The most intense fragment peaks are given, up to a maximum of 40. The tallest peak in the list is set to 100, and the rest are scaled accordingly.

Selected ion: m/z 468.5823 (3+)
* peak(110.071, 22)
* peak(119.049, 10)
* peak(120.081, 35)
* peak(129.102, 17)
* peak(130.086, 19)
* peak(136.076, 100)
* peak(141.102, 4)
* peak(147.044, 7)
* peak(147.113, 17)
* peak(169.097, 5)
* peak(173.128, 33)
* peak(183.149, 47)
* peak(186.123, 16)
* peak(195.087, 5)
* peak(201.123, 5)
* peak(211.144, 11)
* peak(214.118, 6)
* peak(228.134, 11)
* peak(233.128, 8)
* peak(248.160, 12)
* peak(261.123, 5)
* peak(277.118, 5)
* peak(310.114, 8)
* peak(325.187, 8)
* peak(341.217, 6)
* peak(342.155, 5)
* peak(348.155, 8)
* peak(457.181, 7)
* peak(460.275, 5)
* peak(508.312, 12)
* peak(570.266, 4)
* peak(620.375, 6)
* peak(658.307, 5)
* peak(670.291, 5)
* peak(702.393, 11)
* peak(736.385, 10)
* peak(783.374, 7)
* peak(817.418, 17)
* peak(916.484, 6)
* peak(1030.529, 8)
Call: YPINVDGHFLTK (prob. 99%)
Modifications: none; Elemental formula: C66H98N16O18; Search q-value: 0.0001; Neutral mass: 1402.725 Da; Order taken from the database: Y1-P2, G7-H8, F9-L10
Peaks accounted for:
* peak(110.071, 22) immonium H
* peak(119.049, 10) ?
* peak(120.081, 35) immonium F
* peak(129.102, 17) y1-H2O
* peak(130.086, 19) y1-NH3
* peak(136.076, 100) immonium Y
* peak(141.102, 4) ?
* peak(147.044, 7) ?
* peak(147.113, 17) y1
* peak(169.097, 5) ?
* peak(173.128, 33) ?
* peak(183.149, 47) PI-CO internal
* peak(186.123, 16) NV-CO internal
* peak(195.087, 5) GH internal
* peak(201.123, 5) ?
* peak(211.144, 11) PI internal
* peak(214.118, 6) NV internal
* peak(228.134, 11) IN internal
* peak(233.128, 8) a2
* peak(248.160, 12) y2
* peak(261.123, 5) b2
* peak(277.118, 5) ?
* peak(310.114, 8) DGH internal
* peak(325.187, 8) PIN internal
* peak(341.217, 6) ?
* peak(342.155, 5) GHF internal
* peak(348.155, 8) ?
* peak(457.181, 7) DGHF internal
* peak(460.275, 5) ?
* peak(508.312, 12) y4
* peak(570.266, 4) ?
* peak(620.375, 6) ?
* peak(658.307, 5) ?
* peak(670.291, 5) ?
* peak(702.393, 11) y6
* peak(736.385, 10) ?
* peak(783.374, 7) ?
* peak(817.418, 17) y7
* peak(916.484, 6) y8
* peak(1030.529, 8) y9

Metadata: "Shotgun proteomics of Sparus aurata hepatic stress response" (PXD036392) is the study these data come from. Organism(s): Sparus aurata. Recorded for this sample: material: liver; trial: overcrowding; time: 54 days. Protein cleavage by trypsin. Mass spectrometer: Q Exactive.